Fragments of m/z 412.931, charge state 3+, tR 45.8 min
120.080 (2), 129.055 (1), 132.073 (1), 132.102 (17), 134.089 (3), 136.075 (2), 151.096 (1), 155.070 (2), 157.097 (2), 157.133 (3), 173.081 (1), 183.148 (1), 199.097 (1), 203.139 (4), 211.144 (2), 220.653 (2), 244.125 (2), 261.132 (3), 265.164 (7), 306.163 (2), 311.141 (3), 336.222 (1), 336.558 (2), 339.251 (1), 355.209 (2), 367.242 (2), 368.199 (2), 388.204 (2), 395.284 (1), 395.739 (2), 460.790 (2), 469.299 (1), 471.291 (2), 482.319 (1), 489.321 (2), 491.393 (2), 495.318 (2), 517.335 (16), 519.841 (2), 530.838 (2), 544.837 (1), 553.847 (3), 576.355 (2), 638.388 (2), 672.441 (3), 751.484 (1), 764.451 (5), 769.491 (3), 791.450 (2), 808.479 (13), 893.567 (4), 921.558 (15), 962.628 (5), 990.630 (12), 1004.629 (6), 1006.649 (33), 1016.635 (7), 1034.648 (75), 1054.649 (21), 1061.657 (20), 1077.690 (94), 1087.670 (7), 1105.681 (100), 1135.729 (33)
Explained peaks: 132.10 [y(1) +I] | 203.14 [y(2) +A] | 672.44 [y(6)] | 769.49 [y(7) +P] | 519.84 [y(9)^2 +RI] | 1135.73 [y(10) +P] | 355.21 [b(3) +TPR] | 808.48 [b(7)] | 921.56 [b(8) +L] | 1034.65 [b(9) +L] | 1105.68 [b(10) +A] | 751.48 [y(7)-H2O] | 791.45 [b(7)-NH3] | 395.74 [b(7)-H2O^2] | 1016.64 [b(9)-H2O] | 1087.67 [b(10)-H2O] | 544.84 [b(10)-NH3^2] | 893.57 [a(8)] | 1006.65 [a(9)] | 1077.69 [a(10)] | 183.15 [internal-IP-CO] | 211.14 [internal-IP] | 367.24 [internal-PRI]
Top candidate: TPRIPSRLLAI
Probability: 0.99
Modifications: none | Formula: C56H101N17O14 | Calculated mass: 1235.7714 Da | Cleavages seen: 9 of 10 | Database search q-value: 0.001 | Protein: Ephrin-A5 (EFNA5, P52803) | Position in protein: 207-217 | Organism: Homo sapiens | Observed mass: 1235.771 Da | Order taken from the database: S6-R7

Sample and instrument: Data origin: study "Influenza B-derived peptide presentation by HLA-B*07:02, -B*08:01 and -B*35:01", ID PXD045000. The sample analysed here came from Homo sapiens. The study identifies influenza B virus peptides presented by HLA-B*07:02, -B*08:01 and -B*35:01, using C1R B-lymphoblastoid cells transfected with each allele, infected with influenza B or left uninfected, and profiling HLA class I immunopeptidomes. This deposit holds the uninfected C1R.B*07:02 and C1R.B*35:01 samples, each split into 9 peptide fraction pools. Recorded for this sample: strain: C1R.B*07:02; material: B-lymphoblastoid cells; genotype: transfected with HLA-B*07:02; treatment: uninfected; extract: HLA class I peptides immunopurified with W6/32 antibody; fraction: pool 6. Digestion: none; peptides measured without protease treatment. MS instrument: Q Exactive.